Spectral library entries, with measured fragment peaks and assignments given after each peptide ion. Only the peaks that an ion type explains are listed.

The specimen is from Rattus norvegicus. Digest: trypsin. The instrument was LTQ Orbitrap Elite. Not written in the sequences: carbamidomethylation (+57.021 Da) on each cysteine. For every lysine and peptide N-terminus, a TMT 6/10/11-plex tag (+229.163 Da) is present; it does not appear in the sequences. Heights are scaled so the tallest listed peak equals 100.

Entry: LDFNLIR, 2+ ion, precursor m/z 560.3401
	mz[112.087]=13 = imm. R-NH3
	mz[120.081]=37 = imm. F
	mz[158.093]=14 = y1-NH3
	mz[175.119]=100 = y1
	mz[230.170]=88 = whole tag
	mz[262.119]=9 = int. FN
	mz[271.177]=15 = y2-NH3
	mz[315.259]=11 = a1
	mz[343.255]=14 = b1
	mz[377.147]=11 = int. DFN
	mz[401.289]=8 = y3
	mz[458.282]=53 = b2
	mz[551.833]=9 = p-NH3²⁺
	mz[605.350]=40 = b3
	mz[662.399]=67 = y5
	mz[719.393]=91 = b4
	mz[804.479]=19 = a5
	mz[832.478]=44 = b5
Reliability: 99%